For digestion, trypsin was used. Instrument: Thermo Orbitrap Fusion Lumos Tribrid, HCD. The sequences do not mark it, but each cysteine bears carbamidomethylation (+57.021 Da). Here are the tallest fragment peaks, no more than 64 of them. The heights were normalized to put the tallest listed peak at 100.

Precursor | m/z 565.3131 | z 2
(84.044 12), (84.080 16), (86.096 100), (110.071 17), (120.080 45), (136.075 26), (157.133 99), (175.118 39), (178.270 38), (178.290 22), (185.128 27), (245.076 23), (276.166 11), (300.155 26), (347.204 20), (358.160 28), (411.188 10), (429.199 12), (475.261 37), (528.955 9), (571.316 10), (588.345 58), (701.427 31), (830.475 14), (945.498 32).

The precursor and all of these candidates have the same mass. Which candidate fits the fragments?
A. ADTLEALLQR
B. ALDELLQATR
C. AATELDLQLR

Best fit: B
Matching b and y ions: 1 for A, 11 for B and 1 for C.

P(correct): 99%
Fragment annotation:
m/z 84.044: imm E-H2O
m/z 86.096: imm L/I
m/z 157.133: a2
m/z 175.118: y1
m/z 185.128: b2
m/z 245.076: int(DE)
m/z 276.166: y2
m/z 300.155: b3
m/z 347.204: y3
m/z 358.160: int(LDE)
m/z 411.188: b4-H2O
m/z 429.199: b4
m/z 475.261: y4
m/z 571.316: y5-NH3
m/z 588.345: y5
m/z 701.427: y6
m/z 830.475: y7
m/z 945.498: y8